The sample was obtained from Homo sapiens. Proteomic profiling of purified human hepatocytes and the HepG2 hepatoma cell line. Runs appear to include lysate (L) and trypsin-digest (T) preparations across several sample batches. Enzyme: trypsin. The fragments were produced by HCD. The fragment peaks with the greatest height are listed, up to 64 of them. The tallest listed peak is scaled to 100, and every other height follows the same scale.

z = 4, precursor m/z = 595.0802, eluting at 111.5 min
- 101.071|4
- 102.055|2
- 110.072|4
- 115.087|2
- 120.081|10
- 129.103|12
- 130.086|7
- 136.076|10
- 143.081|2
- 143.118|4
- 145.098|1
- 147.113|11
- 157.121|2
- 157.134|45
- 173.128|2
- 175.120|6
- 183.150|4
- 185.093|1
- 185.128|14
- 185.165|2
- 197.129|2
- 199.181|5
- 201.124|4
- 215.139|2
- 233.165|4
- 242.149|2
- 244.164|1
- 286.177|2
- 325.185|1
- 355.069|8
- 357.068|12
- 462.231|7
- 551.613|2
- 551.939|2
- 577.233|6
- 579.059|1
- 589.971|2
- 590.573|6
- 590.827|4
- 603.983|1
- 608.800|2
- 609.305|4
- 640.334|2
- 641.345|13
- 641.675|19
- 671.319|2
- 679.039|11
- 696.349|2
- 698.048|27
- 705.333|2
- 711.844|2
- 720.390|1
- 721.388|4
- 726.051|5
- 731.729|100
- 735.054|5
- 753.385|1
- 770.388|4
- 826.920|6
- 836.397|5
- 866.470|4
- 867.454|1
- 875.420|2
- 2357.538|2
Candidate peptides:
1) AITGILRPPLEQGRAVQDSAER [very likely, 90%]
Modifications: none
Monoisotopic mass: 2376.2874 Da
Precursor mass error: +1.8 ppm
Share of listed intensity explained: 62%
Measured neutral mass: 2376.292 Da
Order not shown by the fragments: A1-I2, L6-R7, P8-E11, Q12-R14, A15-D18, S19-E21
Interpreted peaks: 101.071 Q immonium, 102.055 E immonium, 157.134 a2, 175.120 y1, 185.128 b2, 197.129 internal IT-18, 215.139 internal IT, 286.177 b3, 325.185 b4-18, 462.231 y4, 551.613 y15(3+), 590.573 parent-18(4+), 590.827 parent-17(4+), 608.800 y11(2+), 641.345 y17(3+), 641.675 y17(3+)+i, 679.039 y18(3+), 698.048 y19(3+), 731.729 y20(3+), 826.920 y15(2+), 875.420 y8